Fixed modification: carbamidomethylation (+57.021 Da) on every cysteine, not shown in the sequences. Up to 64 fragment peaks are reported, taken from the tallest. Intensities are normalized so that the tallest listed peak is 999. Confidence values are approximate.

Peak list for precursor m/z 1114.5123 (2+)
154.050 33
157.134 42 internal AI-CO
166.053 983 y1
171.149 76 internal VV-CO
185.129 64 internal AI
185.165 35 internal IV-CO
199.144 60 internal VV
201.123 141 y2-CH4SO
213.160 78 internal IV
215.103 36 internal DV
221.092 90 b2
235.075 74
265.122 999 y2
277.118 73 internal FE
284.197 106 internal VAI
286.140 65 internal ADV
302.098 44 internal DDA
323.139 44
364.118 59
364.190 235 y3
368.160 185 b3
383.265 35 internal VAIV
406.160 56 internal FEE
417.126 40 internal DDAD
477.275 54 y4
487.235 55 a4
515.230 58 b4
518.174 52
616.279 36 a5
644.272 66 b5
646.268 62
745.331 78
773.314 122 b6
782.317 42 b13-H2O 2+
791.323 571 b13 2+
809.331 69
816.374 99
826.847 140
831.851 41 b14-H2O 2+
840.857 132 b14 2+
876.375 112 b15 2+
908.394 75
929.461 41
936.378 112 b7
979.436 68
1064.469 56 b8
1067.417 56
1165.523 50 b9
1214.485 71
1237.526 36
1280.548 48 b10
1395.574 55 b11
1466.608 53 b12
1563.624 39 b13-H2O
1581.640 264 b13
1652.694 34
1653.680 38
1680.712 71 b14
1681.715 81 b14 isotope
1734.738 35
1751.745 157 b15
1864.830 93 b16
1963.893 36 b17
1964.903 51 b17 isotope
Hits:
  YGFFEEYKTDDADVAIVVM(+15.99) 0.99
Modifications: oxidation on M19; Chemical formula: C102H146N20O34S; Precursor error: +3.1 ppm; Explained intensity: 84%; Cleavages seen: 17 of 18; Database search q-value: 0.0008; Protein match: Pyruvate flavodoxin/ferredoxin oxidoreductase domain protein (Cthe_2392, A3DI15); Residues: 251-269; Taxon: Acetivibrio thermocellus; Precursor neutral mass: 2227.010 Da; Order not fixed by the main ion series: Y1-G2

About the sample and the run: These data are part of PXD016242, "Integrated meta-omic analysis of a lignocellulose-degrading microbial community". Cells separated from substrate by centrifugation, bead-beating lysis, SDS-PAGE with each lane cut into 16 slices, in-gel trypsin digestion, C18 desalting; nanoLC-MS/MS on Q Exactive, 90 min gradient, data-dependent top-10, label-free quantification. Sample conditions: organism: SEM1b microbial consortium (Ruminiclostridium thermocellum, Coprothermobacter proteolyticus, Methanothermobacter thermautotrophicus and others); material: cells from culture; medium: spruce cellulose medium; time: 38 h. The sample was digested using trypsin. MS instrument: Q Exactive | fragmentation: HCD.